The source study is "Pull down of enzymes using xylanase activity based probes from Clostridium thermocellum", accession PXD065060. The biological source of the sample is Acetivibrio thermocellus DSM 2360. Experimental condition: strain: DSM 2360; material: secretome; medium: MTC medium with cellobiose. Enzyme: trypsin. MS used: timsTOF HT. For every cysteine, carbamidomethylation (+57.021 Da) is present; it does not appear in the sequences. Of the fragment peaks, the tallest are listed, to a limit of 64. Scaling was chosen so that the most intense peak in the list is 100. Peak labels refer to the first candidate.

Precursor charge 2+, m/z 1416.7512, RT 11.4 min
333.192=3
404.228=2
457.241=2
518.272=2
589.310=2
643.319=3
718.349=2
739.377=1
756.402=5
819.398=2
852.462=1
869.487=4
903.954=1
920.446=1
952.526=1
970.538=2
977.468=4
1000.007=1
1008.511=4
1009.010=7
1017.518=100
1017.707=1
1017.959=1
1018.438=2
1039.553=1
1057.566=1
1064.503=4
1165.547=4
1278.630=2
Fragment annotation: no assignments
Leading candidate: unknown
Observed mass: 2831.488 Da